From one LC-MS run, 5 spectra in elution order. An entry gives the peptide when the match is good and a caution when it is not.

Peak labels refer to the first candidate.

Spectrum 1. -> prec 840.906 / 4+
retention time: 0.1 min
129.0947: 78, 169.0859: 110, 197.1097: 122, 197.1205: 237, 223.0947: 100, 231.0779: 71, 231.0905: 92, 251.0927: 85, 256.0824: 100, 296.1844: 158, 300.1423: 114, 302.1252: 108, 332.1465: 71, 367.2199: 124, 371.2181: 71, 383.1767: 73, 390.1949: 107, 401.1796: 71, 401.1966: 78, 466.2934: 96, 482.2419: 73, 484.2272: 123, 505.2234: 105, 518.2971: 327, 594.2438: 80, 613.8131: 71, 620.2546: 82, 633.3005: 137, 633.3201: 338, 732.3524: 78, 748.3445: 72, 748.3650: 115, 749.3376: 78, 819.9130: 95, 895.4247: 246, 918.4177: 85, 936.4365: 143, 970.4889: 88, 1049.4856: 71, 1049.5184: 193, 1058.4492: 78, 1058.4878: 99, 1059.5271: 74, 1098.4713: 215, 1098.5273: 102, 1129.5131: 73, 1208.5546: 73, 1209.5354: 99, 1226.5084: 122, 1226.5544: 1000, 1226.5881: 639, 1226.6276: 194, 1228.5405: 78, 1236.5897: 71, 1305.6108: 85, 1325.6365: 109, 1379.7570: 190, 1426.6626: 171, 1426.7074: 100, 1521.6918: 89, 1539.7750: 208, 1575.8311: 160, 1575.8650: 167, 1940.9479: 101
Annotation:
| m/z | ion |
|---|---|
| 518.2971 | y4 |
| 633.3201 | y5 |
| 748.3650 | y6 |
| 819.9130 | y14++ |
| 895.4247 | y7 |
| 918.4177 | b8-H2O |
| 936.4365 | b8 |
| 970.4889 | y17++ |
| 1049.5184 | b9 |
| 1058.4878 | y8 |
| 1059.5271 | b20-NH3++ |
| 1129.5131 | y9 |
| 1208.5546 | y10-H2O |
| 1209.5354 | y10-NH3 |
| 1226.5881 | y10 |
| 1325.6365 | y11 |
| 1426.7074 | y12 |
| 1539.7750 | y13 |
Assignment: LKEDAESYLGESVTEAVITVPAYFN[Deamidated]DSQRK
Certainty: good
Alternative assignments: none in contention
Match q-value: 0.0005 | Protein: Chaperone protein DnaK (dnaK, P55994) | Stretches of unproven order: L1-Y8, G10-V13, T14-A16, S27-K30

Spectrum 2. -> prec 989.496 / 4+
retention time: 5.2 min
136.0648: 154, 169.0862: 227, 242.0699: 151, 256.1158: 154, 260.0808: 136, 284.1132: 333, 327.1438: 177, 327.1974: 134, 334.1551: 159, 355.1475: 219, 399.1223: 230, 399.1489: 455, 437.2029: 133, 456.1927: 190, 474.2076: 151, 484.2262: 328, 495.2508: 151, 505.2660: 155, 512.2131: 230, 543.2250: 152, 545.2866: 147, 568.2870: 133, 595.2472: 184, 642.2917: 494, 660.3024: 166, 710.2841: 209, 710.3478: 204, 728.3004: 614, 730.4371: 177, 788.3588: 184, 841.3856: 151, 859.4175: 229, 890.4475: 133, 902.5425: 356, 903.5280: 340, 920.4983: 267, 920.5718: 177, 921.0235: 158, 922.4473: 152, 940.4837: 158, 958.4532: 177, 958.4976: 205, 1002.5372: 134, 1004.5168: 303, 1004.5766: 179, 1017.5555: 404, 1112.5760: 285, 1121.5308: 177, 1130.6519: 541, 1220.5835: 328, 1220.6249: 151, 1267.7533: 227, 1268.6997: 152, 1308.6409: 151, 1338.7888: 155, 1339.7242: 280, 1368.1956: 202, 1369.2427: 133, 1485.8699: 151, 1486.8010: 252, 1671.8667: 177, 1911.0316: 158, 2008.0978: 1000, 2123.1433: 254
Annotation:
| m/z | ion |
|---|---|
| 399.1489 | internal PADD |
| 859.4175 | b9 |
| 902.5425 | y8 |
| 920.4983 | y17++ |
| 940.4837 | b10-H2O |
| 958.4976 | b10 |
| 1017.5555 | y9 |
| 1112.5760 | y21++ |
| 1121.5308 | b11 |
| 1130.6519 | y10 |
| 1220.6249 | b12 |
| 1368.1956 | y26++ |
| 1911.0316 | y18 |
| 2008.0978 | y19 |
| 2123.1433 | y20 |
Assignment: N[Deamidated]GSITSVQAVYVPADDLTDPAPASVFAHLDATTVLNRK
Certainty: fair
Alternative assignments: NGSITSVQ[Deamidated]AVYVPADDLTDPAPASVFAHLDATTVLNRK (speculative)
The fragments leave the site open.

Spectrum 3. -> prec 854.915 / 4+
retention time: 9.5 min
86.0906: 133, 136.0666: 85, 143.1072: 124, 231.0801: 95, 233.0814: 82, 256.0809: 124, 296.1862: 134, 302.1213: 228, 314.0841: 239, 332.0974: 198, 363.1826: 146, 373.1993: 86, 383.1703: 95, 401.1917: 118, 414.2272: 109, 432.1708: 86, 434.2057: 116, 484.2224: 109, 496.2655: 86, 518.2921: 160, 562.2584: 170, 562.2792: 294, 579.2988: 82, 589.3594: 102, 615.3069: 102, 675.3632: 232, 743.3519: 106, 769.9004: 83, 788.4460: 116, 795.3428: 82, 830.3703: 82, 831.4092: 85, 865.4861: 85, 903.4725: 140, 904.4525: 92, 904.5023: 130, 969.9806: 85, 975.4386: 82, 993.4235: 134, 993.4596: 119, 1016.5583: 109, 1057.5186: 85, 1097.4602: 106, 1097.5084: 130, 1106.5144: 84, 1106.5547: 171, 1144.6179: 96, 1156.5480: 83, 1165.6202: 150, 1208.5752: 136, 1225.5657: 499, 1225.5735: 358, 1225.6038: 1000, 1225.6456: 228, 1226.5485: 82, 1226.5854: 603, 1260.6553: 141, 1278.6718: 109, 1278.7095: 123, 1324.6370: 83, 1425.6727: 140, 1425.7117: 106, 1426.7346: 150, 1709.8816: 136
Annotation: none made
Assignment: not identified

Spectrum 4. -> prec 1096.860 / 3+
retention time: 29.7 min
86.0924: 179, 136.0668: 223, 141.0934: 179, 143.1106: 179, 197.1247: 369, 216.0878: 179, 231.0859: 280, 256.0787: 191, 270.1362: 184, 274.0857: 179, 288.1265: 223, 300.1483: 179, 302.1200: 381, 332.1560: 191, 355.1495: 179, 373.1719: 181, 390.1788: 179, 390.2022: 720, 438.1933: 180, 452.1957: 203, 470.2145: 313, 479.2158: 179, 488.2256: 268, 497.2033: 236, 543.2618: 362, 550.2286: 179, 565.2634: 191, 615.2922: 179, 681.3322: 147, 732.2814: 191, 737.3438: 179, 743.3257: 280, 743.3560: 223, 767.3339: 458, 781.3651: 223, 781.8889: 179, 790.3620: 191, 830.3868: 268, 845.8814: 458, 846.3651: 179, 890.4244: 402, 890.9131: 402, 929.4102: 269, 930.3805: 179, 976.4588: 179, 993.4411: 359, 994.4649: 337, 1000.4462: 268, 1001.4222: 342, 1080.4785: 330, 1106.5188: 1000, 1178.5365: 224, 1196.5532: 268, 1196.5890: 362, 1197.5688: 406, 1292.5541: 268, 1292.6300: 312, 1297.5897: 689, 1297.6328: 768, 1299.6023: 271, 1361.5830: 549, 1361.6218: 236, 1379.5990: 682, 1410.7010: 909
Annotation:
| m/z | ion |
|---|---|
| 373.1719 | internal KED |
| 390.2022 | y3 |
| 488.2256 | b8-H2O++ |
| 743.3560 | b6 |
| 781.3651 | b14-H2O++ |
| 781.8889 | y14-H2O++ |
| 830.3868 | b7 |
| 845.8814 | b15-H2O++ |
| 890.4244 | b16++ |
| 929.4102 | y7 |
| 993.4411 | b8 |
| 1000.4462 | y8 |
| 1080.4785 | y9-NH3 |
| 1106.5188 | b9 |
| 1178.5365 | y10-H2O |
| 1196.5532 | y10 |
| 1297.6328 | y11 |
| 1361.6218 | b12-H2O |
| 1410.7010 | y12 |
Assignment: [Carbamidomethyl]-LKEDAESYLGESVTEAVITVPAYFNDSQR
Certainty: speculative
Alternative assignments: none in contention

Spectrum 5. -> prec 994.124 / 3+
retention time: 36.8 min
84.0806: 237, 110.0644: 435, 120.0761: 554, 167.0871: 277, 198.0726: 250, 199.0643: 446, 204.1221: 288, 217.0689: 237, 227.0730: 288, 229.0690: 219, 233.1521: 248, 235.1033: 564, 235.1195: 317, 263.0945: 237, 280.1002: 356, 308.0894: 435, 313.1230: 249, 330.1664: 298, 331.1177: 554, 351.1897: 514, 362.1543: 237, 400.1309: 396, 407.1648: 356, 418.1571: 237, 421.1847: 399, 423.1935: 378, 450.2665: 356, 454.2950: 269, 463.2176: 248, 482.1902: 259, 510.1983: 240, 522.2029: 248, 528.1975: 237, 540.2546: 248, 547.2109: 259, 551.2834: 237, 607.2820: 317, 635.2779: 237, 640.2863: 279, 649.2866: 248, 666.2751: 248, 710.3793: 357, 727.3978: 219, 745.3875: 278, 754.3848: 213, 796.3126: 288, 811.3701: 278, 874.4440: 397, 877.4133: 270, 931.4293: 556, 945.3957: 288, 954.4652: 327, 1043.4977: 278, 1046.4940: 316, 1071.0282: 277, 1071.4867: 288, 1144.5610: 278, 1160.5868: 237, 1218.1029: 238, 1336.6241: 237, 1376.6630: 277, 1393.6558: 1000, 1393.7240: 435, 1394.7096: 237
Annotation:
| m/z | ion |
|---|---|
| 84.0806 | immonium K-NH3 |
| 418.1571 | b5 |
| 450.2665 | y4 |
| 874.4440 | y8 |
| 1046.4940 | y9 |
| 1071.0282 | y18++ |
| 1144.5610 | y19++ |
| 1218.1029 | y20++ |
| 1376.6630 | y12-NH3 |
Assignment: DTGGSQFFLC[Carbamidomethyl]FVDLPHLD[Carbamidomethyl]GEHTVFGK
Certainty: speculative
Alternative assignments: DTGGSQFFLC[Carbamidomethyl]FVDLPHLDGEH[Carbamidomethyl]TVFGK (speculative); DTGGSQFFLC[Carbamidomethyl]FVDLPH[Carbamidomethyl]LDGEHTVFGK (speculative)
The fragments leave the site open.

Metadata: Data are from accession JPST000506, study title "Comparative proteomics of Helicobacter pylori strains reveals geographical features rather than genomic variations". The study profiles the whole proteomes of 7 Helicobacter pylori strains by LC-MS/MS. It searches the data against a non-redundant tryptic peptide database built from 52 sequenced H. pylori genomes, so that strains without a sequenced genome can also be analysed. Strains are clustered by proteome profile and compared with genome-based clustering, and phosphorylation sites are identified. The sample: organism: Helicobacter pylori. The protease used was trypsin.